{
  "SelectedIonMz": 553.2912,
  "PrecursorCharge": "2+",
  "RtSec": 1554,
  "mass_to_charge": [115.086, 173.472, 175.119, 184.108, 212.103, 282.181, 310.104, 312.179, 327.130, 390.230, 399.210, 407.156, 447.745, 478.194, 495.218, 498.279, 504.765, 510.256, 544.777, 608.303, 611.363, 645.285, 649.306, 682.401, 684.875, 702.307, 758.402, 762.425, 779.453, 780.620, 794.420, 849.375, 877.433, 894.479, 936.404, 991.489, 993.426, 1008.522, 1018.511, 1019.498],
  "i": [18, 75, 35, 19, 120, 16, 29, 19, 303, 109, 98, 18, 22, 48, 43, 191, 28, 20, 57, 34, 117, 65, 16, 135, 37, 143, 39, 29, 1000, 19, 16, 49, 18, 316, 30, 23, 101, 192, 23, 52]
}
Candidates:
* PNDPAIVSHR | 99%
Modifications: none
Elemental formula: C47H76N16O15
Monoisotopic mass: 1104.5676 Da
Share of listed intensity explained: 81%
Cleavages seen: 9 of 9
Specificity: one end was not made by the enzyme
Fragment ions: 779.453 [y7]; 894.479 [y8]; 327.130 [b3]; 1008.522 [y9]; 498.279 [y4]; 682.401 [y6]; 212.103 [b2]; 611.363 [y5]; 390.230 [y7^2]; 399.210 [y3]; 544.777 [p-NH3^2]; 478.194 [b5-NH3]; 495.218 [b5]; 175.119 [y1]; 608.303 [b6]; 310.104 [b3-NH3]; 762.425 [y7-NH3]; 504.765 [y9^2]; 991.489 [y9-NH3]; 447.745 [y8^2]; 184.108 [a2]; 312.179 [y2]; 407.156 [b4-NH3]; 282.181 [int(PAI)]

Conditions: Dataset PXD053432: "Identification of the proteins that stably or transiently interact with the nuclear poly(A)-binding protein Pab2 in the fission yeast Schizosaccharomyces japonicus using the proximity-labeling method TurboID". Source organism: Schizosaccharomyces japonicus. Cleavage enzyme: trypsin. The instrument in this experiment was Orbitrap Fusion; ions were fragmented by HCD.